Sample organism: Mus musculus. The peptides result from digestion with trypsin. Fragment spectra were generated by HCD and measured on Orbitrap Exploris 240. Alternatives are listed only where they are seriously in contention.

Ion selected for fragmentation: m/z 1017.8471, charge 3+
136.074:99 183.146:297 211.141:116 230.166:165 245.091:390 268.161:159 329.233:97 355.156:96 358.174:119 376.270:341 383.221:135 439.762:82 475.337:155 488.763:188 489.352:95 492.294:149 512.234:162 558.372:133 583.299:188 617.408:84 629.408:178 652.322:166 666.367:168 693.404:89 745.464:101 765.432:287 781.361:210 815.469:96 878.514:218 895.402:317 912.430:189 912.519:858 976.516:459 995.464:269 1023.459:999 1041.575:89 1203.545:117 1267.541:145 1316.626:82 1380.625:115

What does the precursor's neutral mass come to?
3050.519 Da = 3 × (m/z − 1.00728).

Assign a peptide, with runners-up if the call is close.
- (+229.16)-VYC(+57.02)ENQPM(+15.99)LPIGLSDIPGEAM(+15.99)VK(+229.16), probability 0.99

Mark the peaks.
b6	1023.459
y7-CH4SO	912.519
y7	976.516
internal PM(+15.99)	245.091
y1	376.270
b5	895.402
internal LP-CO	183.146
a6	995.464
b4	781.361
y7^2	488.763
internal PIGLSD	583.299
y4-CH4SO	629.408
b3	652.322
tag ion	230.166
internal PIG	268.161
y2	475.337
b2	492.294
b8	1267.541
y3-CH4SO	558.372
internal PM(+15.99)L	358.174
b8-CH4SO	1203.545
internal LP	211.141
b9	1380.625
imm. Y	136.074
b1	329.233
internal PGEA	355.156
y6-CH4SO	815.469
y4	693.404
b9-CH4SO	1316.626

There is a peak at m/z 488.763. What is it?
The ion at m/z 488.763 is y7^2, corresponding to the last 7 residues (PGEAMVK), charge 2+.